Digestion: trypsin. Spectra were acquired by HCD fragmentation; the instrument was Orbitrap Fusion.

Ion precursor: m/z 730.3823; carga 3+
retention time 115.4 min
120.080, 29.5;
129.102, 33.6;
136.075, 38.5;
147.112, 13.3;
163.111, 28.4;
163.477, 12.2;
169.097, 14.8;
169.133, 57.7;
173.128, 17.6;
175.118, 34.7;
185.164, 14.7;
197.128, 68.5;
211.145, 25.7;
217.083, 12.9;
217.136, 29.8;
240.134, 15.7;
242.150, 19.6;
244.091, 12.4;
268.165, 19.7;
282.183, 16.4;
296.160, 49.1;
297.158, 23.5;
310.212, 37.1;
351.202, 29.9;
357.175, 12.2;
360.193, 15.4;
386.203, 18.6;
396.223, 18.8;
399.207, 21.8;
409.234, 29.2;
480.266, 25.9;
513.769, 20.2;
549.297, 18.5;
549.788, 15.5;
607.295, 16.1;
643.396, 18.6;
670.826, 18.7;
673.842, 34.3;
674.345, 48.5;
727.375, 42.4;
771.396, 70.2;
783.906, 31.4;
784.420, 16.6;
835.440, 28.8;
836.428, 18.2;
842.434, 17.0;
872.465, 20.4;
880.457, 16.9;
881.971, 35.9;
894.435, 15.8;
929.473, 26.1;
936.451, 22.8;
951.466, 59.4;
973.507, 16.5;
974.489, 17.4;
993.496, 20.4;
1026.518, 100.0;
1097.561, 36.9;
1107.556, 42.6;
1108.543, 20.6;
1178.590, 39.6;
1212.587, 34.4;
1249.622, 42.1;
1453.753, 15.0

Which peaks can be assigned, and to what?
1026.52,y10
771.40,y7
296.16,b3
674.35,y6
727.38,y14++
310.21,PVI internal
1097.56,y11
881.97,y17++
175.12,y1
1212.59,y12
783.91,y15++
409.23,y3
929.47,y9
480.27,y4
513.77,y10++
268.17,a3
670.83,y13++
386.20,y7++
842.43,y8
1453.75,y14
357.18,LQD internal

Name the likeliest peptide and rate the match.
1) [Gln->pyro-Glu]-QALMPVILQDAPSAPGHAPHR, 0.99

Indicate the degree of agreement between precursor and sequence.
With a calculated m/z of 730.3810, the error comes to +1.8 ppm.

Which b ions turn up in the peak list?
b3.